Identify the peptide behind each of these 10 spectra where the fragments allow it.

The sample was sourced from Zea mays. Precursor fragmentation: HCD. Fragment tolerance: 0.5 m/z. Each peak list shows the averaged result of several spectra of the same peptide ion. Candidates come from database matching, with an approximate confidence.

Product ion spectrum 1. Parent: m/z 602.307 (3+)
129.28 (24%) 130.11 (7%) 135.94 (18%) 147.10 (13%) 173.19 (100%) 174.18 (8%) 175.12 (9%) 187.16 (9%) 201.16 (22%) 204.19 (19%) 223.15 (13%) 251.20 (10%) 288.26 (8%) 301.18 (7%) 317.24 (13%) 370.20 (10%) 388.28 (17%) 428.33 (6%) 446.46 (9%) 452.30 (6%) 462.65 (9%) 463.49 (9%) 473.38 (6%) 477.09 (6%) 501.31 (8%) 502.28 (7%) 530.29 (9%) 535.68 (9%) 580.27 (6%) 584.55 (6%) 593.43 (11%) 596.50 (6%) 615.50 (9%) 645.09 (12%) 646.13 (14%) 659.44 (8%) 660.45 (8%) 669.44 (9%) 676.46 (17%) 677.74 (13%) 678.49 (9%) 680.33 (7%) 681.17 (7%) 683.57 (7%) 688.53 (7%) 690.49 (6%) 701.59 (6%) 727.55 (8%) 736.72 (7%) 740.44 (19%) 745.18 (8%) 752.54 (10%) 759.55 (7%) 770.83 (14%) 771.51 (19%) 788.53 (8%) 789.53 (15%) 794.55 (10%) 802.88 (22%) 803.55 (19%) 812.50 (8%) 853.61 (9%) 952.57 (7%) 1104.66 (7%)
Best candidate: SLSYHINHLFM(ox)ELGK
Confidence in the match: 0.99
Calculated mass: 1803.8978 Da; Backbone bonds with an ion: 11 of 14
Fragment matches:
173.19: a2
201.16: b2
802.88: y13++
740.44: y6
204.19: y2
147.10: y1
317.24: y3
593.43: y5
535.68: y13+++
853.61: y7
187.16: y2-NH3
745.18: b12++
288.26: b3
680.33: b11++
1104.66: y9
952.57: b8
759.55: y12++
428.33: y4-H2O
452.30: y11+++
596.50: parent-H2O+++

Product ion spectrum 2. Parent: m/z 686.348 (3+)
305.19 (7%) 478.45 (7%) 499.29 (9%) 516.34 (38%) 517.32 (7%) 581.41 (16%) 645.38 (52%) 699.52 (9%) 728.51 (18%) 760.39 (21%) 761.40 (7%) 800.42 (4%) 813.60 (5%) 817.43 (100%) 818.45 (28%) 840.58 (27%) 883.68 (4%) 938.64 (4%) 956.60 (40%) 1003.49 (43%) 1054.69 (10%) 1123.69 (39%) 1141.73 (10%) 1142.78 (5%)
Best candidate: RNPIVFLDVSVGDEPDER
Confidence in the match: 0.90
Calculated mass: 2056.0225 Da; Backbone bonds with an ion: 8 of 17
Fragment matches:
817.43: y7
645.38: y5
1003.49: y9
1123.69: b10-H2O
516.34: y4
818.45: y7 13C
840.58: b7
760.39: y6
1141.73: b10
1054.69: b9
499.29: y4-NH3
699.52: a6
761.40: y6 13C
517.32: y4 13C
478.45: b8++
1142.78: b10 13C
938.64: b8-NH3
800.42: y7-NH3

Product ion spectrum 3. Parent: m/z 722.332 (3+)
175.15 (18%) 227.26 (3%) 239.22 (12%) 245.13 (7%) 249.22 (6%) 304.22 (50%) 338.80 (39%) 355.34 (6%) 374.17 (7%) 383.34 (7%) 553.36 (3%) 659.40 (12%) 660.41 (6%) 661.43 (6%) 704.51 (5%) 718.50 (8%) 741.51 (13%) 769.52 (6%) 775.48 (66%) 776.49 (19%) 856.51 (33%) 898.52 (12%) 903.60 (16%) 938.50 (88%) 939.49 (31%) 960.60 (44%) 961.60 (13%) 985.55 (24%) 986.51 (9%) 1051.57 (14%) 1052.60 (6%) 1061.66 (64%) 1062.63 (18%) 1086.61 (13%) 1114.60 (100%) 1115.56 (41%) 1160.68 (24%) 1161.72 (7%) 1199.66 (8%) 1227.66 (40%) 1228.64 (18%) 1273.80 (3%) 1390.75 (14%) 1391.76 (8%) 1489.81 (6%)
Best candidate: SESRAPLDEEIYVPC(cam)DER
Confidence in the match: 0.99
Calculated mass: 2163.9743 Da; Backbone bonds with an ion: 9 of 17
Fragment matches:
1114.60: b10
938.50: y7
775.48: y6
304.22: y2 or b3
1115.56: b10 13C
1227.66: b11
338.80: y5++
856.51: b8
939.49: y7 13C
985.55: b9
776.49: y6 13C
1228.64: b11 13C
175.15: y1
1390.75: b12
1051.57: y8
741.51: b7
1086.61: a10
659.40: y5-NH3
986.51: b9 13C
1391.76: b12 13C
1199.66: a11
660.41: y5-NH3 13C
769.52: y12++
1489.81: b13
1052.60: y8 13C

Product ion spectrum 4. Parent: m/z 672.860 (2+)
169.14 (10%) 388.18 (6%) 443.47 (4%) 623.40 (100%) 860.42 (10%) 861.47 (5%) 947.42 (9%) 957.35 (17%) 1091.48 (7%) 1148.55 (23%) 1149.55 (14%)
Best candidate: VPGGSSSGSAVAVAAK
Confidence in the match: 0.90
Calculated mass: 1343.7045 Da; Backbone bonds with an ion: 6 of 15
Fragment matches:
623.40: y15++
1148.55: y14
957.35: b12
1149.55: y14 13C
860.42: y10
169.14: a2
947.42: y11
1091.48: y13
388.18: y4
861.47: y10 13C

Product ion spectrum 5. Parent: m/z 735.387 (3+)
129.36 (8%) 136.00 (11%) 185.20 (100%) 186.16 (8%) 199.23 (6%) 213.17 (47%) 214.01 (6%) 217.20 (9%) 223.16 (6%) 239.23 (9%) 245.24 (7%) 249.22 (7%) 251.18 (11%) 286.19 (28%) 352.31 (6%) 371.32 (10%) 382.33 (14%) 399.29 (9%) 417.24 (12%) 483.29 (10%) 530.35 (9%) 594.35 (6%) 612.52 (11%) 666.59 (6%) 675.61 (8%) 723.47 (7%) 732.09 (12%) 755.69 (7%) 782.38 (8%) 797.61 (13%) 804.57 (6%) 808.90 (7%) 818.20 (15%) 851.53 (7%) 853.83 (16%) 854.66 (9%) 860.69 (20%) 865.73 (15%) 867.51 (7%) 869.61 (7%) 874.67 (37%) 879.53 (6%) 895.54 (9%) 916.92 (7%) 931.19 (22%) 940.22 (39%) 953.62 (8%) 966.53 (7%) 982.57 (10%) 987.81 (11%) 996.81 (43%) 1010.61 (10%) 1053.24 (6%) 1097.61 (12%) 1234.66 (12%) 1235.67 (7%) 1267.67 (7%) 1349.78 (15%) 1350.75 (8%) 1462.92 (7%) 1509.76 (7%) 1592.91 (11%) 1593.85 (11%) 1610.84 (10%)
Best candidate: VIIGDIMIDHSGPMLETHLL
Confidence in the match: 0.99
Calculated mass: 2203.1381 Da; Backbone bonds with an ion: 15 of 19
Fragment matches:
185.20: a2
213.17: b2
996.81: y18++
940.22: y17++
931.19: y17-H2O++
853.83: y15++
1349.78: y12
382.33: y3
797.61: y14++
1097.61: y10
1234.66: y11
732.09: y13++
1592.91: b15
987.81: y18-H2O++
612.52: y5
1010.61: y9
483.29: y4
675.61: y12++
953.62: y8
1350.75: y12 13C
1235.67: y11 13C
245.24: y2
1462.92: y13
594.35: y5-H2O
1053.24: y19++

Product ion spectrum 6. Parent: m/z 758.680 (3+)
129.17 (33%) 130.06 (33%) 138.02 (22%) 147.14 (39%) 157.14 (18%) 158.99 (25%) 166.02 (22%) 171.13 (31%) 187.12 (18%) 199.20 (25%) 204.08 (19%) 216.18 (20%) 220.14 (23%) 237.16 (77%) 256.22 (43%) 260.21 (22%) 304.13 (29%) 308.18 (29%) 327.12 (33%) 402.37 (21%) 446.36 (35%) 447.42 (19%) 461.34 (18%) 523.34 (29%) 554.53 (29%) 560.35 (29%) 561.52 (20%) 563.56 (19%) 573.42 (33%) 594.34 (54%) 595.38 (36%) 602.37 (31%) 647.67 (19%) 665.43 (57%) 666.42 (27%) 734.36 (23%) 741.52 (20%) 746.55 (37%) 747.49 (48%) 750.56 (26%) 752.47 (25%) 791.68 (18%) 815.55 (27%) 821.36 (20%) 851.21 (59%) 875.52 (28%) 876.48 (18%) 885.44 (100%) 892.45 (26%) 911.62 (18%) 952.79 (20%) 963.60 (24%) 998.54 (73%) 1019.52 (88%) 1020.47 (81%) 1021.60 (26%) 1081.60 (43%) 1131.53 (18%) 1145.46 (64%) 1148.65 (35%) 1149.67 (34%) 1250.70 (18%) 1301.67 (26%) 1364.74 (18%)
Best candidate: VHASGAAASSANTEGSEGEN(deam)WLK
Confidence in the match: 0.85
Runners-up: VHASGAAASSAN(deam)TEGSEGENWLK [0.10]
Calculated mass: 2273.0196 Da; Backbone bonds with an ion: 15 of 22
Fragment matches (top candidate):
1019.52: y21++
1020.47: y9
237.16: b2
665.43: b8
594.34: b7
747.49: y6
147.14: y1
446.36: y3
129.17: y1-H2O
554.53: b13-H2O++
523.34: b6
308.18: b3
666.42: b8 13C
1021.60: y9 13C
892.45: b11-H2O
752.47: b9
963.60: y8
734.36: b9-H2O
260.21: y2
821.36: b10-H2O
563.56: b13++
1364.74: y12
1250.70: y11
1131.53: y10-H2O

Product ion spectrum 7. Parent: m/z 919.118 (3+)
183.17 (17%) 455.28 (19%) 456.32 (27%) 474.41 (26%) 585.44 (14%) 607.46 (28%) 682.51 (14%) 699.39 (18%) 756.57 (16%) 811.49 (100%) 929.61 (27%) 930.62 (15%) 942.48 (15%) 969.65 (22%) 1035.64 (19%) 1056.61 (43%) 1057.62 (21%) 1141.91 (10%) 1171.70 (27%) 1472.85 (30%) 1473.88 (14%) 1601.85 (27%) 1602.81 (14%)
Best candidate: VEQVEQVDQVETLSDSGSSQGHVVAK
Confidence in the match: 0.90
Calculated mass: 2754.3308 Da; Backbone bonds with an ion: 7 of 25
Fragment matches:
1056.61: y11
1472.85: y15
456.32: b4
1601.85: y16
1171.70: y12
969.65: y10
1057.62: y11 13C
585.44: b5
1602.81: y16 13C
1473.88: y15 13C
1141.91: y22-H2O++

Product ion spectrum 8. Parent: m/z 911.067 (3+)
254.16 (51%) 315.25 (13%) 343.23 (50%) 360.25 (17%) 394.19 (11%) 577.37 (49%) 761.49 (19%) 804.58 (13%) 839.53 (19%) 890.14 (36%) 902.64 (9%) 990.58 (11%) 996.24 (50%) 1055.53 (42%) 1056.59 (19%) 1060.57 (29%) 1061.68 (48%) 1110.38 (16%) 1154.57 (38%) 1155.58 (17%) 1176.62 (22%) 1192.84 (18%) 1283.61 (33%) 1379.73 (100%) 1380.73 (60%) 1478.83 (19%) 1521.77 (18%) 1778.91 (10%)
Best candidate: TVFM(ox)DMLVEQTHEVDTFDSEGER
Confidence in the match: 0.65
Runners-up: TVFMDM(ox)LVEQTHEVDTFDSEGER [0.20]
Fragment matches (top candidate):
343.23: y3-H2O
996.24: y17++
577.37: y5
1061.68: y18++
1055.53: y9
1154.57: y10
890.14: y15++
1283.61: y11
839.53: y7
761.49: y13++
1056.59: y9 13C
1192.84: y20++
1521.77: y13
1155.58: y10 13C
1110.38: y19-H2O++ or y19-NH3++
1778.91: y15

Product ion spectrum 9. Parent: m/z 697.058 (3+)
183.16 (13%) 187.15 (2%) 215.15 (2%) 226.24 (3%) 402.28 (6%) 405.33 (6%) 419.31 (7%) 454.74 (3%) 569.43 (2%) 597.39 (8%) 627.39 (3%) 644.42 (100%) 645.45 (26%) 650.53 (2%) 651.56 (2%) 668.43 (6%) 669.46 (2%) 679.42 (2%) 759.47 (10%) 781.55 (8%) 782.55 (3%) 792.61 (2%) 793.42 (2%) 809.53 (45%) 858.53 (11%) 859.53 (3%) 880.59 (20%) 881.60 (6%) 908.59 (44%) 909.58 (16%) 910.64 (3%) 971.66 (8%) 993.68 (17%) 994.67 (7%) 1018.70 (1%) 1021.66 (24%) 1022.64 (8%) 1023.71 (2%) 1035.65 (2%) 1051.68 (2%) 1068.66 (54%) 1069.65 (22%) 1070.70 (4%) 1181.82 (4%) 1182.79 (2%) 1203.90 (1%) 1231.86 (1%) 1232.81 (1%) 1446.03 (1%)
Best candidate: RGGYYVLVLPLVDPQPFR
Confidence in the match: 0.99
Calculated mass: 2088.1520 Da; Backbone bonds with an ion: 9 of 17
Fragment matches:
644.42: y5
1068.66: y9
809.53: b7
908.59: b8
645.45: y5 13C
1021.66: b9
1069.65: y9 13C
880.59: a8
993.68: a9
909.58: b8 13C
858.53: y7
759.47: y6
781.55: a7
1022.64: b9 13C
597.39: b5
971.66: y8
419.31: y3
405.33: b7++
402.28: y3-NH3
668.43: a6
1181.82: y10
859.53: y7 13C
627.39: y5-NH3
454.74: b8++
1182.79: y10 13C
1231.86: b11
1232.81: b11 13C

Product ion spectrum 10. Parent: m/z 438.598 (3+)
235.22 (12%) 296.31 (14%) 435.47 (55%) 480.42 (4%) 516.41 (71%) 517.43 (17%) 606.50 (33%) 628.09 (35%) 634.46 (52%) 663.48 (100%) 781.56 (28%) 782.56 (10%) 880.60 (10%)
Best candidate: RRPGAIFVLER
Confidence in the match: 0.60
Runners-up: other [0.40]
Fragment matches:
663.48: y5
516.41: y4
781.56: b7-NH3
517.43: y4 13C
296.31: b2-NH3
782.56: b7-NH3 13C
880.60: b8-NH3